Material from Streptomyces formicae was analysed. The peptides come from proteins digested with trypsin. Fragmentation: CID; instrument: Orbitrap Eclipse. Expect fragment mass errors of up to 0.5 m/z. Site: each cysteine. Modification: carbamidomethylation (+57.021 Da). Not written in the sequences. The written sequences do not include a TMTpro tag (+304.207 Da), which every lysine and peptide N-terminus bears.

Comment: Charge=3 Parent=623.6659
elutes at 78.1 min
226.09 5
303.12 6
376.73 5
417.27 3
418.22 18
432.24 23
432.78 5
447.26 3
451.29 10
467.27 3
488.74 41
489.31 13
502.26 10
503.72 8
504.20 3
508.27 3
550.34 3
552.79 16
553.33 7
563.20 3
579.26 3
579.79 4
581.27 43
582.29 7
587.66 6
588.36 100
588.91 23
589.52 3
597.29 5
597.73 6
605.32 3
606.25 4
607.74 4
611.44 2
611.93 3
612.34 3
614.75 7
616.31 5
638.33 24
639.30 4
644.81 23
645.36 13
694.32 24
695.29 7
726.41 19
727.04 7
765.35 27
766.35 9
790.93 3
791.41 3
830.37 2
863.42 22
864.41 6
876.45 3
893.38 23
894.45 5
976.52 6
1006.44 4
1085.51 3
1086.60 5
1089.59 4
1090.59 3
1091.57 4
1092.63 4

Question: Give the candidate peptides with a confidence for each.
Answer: AFDPQLQALYDQR - high

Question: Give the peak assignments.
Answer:
m/z 303.12: y2
m/z 418.22: y3
m/z 432.24: b5(2+)
m/z 447.26: y7(2+)
m/z 488.74: b6(2+)
m/z 503.72: y8(2+)
m/z 552.79: b7(2+)
m/z 563.20: y4-18
m/z 581.27: y4
m/z 582.29: y4+i
m/z 588.36: b8(2+)
m/z 616.31: y10(2+)
m/z 638.33: b3
m/z 639.30: b3+i
m/z 644.81: b9(2+)
m/z 694.32: y5
m/z 695.29: y5+i
m/z 726.41: b10(2+)
m/z 765.35: y6
m/z 766.35: y6+i
m/z 863.42: b5
m/z 864.41: b5+i
m/z 893.38: y7
m/z 894.45: y7+i
m/z 976.52: b6
m/z 1006.44: y8
m/z 1086.60: b7-18

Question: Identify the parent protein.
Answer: Esterase/lipase/thioesterase (KY5_6711c, A0A291QJ27), residues 2 to 14.

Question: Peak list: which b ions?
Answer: b3, b5, b6, b7, b8, b9 and b10.

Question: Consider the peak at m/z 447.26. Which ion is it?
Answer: m/z 447.26, ion y7(2+), the last 7 residues (QALYDQR), charge 2+.

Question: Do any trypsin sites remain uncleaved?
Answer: No missed sites.